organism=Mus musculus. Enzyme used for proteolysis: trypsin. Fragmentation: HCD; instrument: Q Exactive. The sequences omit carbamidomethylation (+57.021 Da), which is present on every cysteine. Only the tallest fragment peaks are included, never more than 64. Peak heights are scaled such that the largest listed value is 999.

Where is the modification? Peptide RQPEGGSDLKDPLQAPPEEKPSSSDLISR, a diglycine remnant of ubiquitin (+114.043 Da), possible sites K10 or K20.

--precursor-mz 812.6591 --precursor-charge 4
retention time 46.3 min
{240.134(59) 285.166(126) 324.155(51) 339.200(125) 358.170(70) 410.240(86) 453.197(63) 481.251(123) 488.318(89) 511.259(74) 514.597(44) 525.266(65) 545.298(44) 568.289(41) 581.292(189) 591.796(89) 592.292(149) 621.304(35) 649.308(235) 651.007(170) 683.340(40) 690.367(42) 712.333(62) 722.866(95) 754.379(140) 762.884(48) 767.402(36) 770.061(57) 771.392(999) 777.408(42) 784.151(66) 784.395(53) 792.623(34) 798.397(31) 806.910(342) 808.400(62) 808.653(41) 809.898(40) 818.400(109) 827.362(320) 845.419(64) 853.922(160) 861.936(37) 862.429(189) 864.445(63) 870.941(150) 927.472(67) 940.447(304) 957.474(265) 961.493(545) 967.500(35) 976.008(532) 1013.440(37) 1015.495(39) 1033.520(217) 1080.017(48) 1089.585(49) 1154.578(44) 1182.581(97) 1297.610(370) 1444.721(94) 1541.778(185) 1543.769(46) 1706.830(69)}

It is on K10, making the peptide RQPEGGSDLK(+114.04)DPLQAPPEEKPSSSDLISR. Agreement with y(14)++ at 771.392, y(15)++ at 806.910 and b(11) at 1297.610 is found for K10 but not for K20.

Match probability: 99%
Peaks accounted for:
285.166	b(2)
324.155	int PPE
339.200	int PLQ
358.170	int K(+114.04)D
410.240	int PLQA
453.197	int PPEE
481.251	y(9)++
488.318	y(4)
511.259	b(4)
514.597	y(14)+++
545.298	y(10)++
581.292	int PPEEK
591.796	b(10)++
649.308	b(11)++
651.007	y(18)+++
712.333	b(7)
722.866	y(13)++
754.379	b(13)++
762.884	y(14)-NH3++
770.061	y(20)+++
771.392	y(14)++
777.408	y(7)
798.397	y(15)-NH3++
806.910	y(15)++
808.400	parent-NH3++++
808.653	parent-NH3++++ M+1
809.898	b(14)-NH3++
818.400	b(14)++
827.362	b(8)
845.419	b(15)-NH3++
853.922	b(15)++
861.936	y(16)-H2O++
862.429	y(16)-NH3++
864.445	y(8)
870.941	y(16)++
927.472	y(17)++
940.447	b(9)
961.493	y(9)
967.500	y(18)-NH3++
976.008	y(18)++
1015.495	b(18)++
1033.520	y(19)++
1080.017	b(19)++
1089.585	y(10)
1154.578	y(20)++
1182.581	b(10)
1297.610	b(11)
1444.721	y(13)
1541.778	y(14)
1706.830	b(15)